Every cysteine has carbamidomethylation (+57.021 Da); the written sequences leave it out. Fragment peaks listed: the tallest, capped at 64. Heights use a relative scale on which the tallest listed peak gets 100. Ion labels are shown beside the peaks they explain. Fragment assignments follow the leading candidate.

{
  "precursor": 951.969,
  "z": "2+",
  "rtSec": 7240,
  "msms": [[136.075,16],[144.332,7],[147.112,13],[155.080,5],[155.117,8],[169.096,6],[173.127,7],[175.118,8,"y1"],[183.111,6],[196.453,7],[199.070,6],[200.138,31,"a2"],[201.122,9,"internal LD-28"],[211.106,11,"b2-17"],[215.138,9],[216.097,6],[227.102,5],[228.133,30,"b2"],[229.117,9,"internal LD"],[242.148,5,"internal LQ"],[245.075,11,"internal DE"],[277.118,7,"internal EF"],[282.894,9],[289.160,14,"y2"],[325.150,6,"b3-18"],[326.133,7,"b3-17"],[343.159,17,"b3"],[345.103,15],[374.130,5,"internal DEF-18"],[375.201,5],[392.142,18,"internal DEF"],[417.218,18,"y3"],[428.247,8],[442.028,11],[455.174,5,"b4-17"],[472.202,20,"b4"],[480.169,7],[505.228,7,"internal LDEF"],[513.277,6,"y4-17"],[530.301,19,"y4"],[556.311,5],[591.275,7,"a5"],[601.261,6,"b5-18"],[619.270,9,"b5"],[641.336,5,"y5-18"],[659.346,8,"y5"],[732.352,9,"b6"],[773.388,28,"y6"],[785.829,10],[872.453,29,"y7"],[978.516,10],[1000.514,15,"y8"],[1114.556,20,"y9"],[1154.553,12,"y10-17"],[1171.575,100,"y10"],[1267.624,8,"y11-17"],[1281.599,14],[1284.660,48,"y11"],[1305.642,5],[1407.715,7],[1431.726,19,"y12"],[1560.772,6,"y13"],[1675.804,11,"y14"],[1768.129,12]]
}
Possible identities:
1. NLDEFLGNQVNELQNR, 0.99
Modified residues: none | Theoretical neutral mass: 1901.9232 Da | Share of listed intensity explained: 73% | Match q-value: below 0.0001 | From protein: Uncharacterized protein (myo9b, A0A671YW49) | Location: 1205-1220 | Species: Sparus aurata | Precursor neutral mass: 1901.923 Da | Order taken from the database: N1-L2

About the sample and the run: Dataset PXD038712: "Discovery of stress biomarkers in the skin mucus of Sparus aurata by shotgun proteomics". The biological source of the sample is Sparus aurata. The sample: material: skin mucus; treatment: hypoxia. Digestion was done with trypsin. Run on Q Exactive.